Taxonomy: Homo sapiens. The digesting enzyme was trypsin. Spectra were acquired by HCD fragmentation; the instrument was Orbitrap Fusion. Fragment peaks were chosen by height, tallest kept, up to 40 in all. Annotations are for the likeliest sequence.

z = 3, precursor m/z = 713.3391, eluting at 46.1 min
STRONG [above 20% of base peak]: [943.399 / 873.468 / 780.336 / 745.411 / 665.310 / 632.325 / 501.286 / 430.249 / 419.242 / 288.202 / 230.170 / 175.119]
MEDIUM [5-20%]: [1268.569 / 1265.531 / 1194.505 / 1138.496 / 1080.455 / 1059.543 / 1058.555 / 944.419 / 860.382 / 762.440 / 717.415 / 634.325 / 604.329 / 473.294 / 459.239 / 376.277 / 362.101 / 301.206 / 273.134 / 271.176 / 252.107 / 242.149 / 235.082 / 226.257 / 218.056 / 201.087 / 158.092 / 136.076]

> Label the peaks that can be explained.
y1 +R (175.119); y2 +I (288.202); y3 +M (419.242); y5 +MD (665.310); y6 +D (780.336); y7 +Y (943.399); y8 +H (1080.455); y9 +N (1194.505); y10 +A (1265.531); b1 +(+229.16)-A (301.206); b2 +E (430.249); b3 +A (501.286); b4 +M (632.325); b5 +L (745.411); b6 +Q (873.468); b8 +AN (1058.555); b13^2 (860.382); y1-NH3 (158.092); y2-NH3 (271.176); a3 (473.294); a4 (604.329); a5 (717.415); internal-EA (201.087); internal-LQ (242.149); internal-NH (252.107); internal-DMD (362.101); immonium Y (136.076); intact tag (230.170)

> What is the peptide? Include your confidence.
- (+229.16)-AEAMLQANHYDMDMIR - 0.99

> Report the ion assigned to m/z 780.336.
The peak at m/z 780.336 is assigned to y6, which represents the last 6 residues (DMDMIR), charge 1+.